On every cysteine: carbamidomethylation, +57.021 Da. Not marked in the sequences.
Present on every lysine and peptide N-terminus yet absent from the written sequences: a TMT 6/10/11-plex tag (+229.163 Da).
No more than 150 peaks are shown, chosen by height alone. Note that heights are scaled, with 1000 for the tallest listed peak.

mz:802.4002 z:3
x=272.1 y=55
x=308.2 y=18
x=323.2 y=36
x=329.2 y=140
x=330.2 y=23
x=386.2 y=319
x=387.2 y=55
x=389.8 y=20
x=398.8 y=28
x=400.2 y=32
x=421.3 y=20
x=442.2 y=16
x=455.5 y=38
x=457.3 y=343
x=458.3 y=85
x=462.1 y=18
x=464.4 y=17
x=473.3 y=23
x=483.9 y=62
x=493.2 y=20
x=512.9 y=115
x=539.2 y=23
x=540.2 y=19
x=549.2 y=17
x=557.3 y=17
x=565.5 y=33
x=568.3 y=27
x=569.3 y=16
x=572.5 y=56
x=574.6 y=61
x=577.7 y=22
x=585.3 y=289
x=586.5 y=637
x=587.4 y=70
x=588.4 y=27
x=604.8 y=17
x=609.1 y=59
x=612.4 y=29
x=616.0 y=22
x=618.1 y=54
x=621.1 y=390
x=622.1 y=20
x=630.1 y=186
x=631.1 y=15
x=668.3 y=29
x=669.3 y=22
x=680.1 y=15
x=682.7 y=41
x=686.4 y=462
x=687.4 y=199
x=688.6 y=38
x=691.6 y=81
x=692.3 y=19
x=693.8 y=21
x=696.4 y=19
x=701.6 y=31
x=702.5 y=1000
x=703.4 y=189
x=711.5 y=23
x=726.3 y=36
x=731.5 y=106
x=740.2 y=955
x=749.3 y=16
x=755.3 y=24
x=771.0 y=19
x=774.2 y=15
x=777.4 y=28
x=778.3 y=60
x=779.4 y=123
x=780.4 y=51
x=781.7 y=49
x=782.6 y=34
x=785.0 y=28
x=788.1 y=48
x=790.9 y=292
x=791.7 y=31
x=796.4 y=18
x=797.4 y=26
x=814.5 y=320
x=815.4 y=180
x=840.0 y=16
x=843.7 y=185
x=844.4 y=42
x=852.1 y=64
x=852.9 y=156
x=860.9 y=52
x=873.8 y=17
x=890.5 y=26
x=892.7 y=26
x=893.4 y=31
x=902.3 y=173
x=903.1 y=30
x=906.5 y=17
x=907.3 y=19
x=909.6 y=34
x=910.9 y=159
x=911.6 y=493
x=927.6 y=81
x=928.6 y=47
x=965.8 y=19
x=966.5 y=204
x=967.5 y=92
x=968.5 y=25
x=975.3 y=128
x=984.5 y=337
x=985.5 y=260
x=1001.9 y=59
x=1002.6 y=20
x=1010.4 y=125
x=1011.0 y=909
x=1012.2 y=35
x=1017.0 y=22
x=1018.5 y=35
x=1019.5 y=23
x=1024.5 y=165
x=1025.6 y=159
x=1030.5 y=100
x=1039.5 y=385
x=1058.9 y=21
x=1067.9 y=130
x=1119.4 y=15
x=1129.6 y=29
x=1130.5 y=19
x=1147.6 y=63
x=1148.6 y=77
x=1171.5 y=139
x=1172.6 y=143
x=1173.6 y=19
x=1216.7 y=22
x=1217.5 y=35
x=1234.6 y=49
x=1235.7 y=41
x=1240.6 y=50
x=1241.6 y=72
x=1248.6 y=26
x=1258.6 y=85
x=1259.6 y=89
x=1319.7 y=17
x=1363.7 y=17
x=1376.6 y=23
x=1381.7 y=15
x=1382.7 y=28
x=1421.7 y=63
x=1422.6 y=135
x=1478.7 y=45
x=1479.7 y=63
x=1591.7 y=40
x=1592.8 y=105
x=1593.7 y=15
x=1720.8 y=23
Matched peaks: y2 (272.1), y3 (329.2), y4 (386.2), y5 (457.3), y6 (585.3), y7 (686.4), y8 (814.5), y9 (927.6), y10 (984.5), y11 (1147.6), y12 (1234.6), y13 (1381.7), y13^2+ (691.6), y16^2+ (852.9), b2 (473.3), b7 (1024.5), b7^2+ (512.9), b8 (1171.5), b8^2+ (586.5), b9 (1258.6), b10 (1421.7), b11 (1478.7), b11^2+ (740.2), b12 (1591.7), b14^2+ (910.9), b15^2+ (975.3), b16^2+ (1010.4), b17^2+ (1039.5), b18^2+ (1067.9), y6-NH3 (568.3), y8-NH3 (797.4), y9-H2O (909.6), y11-H2O (1129.6), y12-H2O (1216.7), b9-H2O (1240.6), b9-NH3 (1241.6), b10-H2O^2+ or b4 (702.5), y4 isotope (387.2), y5 isotope (458.3), y7 isotope (687.4), y8 isotope (815.4), y9 isotope (928.6), y10 isotope (985.5), y11-H2O isotope (1130.5), y12 isotope (1235.7)
Sequence: GWNDPPQFSYGLQTQAGGPR, very high
PTMs: only the fixed ones | Elemental formula: C105[13C]4H158N29[15N]O32 | Calculated monoisotopic mass: 2404.1763 Da | Explained intensity: 55% | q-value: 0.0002 | Measured neutral mass: 2404.179 Da

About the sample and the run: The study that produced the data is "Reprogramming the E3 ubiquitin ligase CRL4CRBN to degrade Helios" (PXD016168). Sample origin: Homo sapiens. The sample: run type: fraction series; strain: Jurkat; material: cells; health: T-cell acute lymphoblastic leukemia cell line; time: 4 hours; tmt channels: vehicle (DMSO) x3, ALV1 1 µM, ALV2 1 µM; fraction: 7. Peptides were produced with trypsin as the protease. Which instrument and fragmentation? Orbitrap Fusion Lumos and CID. Fragments were measured at unit resolution, so match them within 0.5 m/z.